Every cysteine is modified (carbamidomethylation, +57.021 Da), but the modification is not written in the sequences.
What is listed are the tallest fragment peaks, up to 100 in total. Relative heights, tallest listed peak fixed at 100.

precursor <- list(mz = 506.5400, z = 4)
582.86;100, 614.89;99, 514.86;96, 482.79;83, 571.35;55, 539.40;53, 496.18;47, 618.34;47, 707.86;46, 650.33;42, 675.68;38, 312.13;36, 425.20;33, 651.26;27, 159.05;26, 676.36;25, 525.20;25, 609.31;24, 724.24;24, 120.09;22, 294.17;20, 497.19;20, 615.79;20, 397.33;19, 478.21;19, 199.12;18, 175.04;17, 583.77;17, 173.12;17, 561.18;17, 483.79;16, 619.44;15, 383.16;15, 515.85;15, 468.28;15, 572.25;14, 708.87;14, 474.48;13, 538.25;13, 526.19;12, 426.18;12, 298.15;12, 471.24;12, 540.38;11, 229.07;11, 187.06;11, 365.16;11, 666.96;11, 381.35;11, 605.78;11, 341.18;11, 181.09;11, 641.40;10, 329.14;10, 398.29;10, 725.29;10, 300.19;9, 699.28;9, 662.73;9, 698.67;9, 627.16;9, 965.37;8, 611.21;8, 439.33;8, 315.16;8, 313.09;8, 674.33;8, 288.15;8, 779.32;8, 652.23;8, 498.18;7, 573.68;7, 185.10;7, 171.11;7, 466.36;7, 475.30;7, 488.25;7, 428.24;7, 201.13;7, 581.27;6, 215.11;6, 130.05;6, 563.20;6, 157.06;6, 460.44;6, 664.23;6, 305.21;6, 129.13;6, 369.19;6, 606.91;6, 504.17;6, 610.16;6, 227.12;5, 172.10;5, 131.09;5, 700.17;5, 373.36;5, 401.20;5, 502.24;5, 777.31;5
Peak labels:
y_1: 175.04
y_3: 329.14
y_4: 428.24
y_5: 525.20
y_6²⁺: 341.18
y_8²⁺: 471.24
y_9²⁺: 514.86
y_10²⁺: 571.35
y_11²⁺: 614.89
y_12²⁺: 650.33
y_13²⁺: 707.86
b_2: 199.12
b_3: 312.13
b_4: 425.20
b_5: 496.18
b_6: 609.31
y_1-H2O: 157.06
b_5-H2O: 478.21
b_13-H2O²⁺: 662.73
a_2: 171.11
a_5: 468.28
a_6: 581.27
b_4 isotope: 426.18
b_5 isotope: 497.19
b_6 isotope: 610.16
Proposed peptide: PTLIALDASLSM(+15.99)LRPVPGR - near certain
Calculated monoisotopic mass: 2022.1296 Da; Precursor error: +0.6 ppm; Explained intensity: 39%; Bond coverage: 15 of 18; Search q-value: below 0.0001; Protein match: Integrator complex subunit 14 (IntS14, Q9VPY0); Neutral mass: 2022.131 Da; Order not shown by the fragments: P1-T2, M12-L13, P17-G18

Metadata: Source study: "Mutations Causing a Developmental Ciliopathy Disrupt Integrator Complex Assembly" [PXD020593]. Species in the dataset: Drosophila melanogaster and Homo sapiens. Sample details: strain: S2. Enzyme used for proteolysis: trypsin. MS used: Orbitrap Fusion. Fragment masses are of low resolution, good to about 0.5 m/z.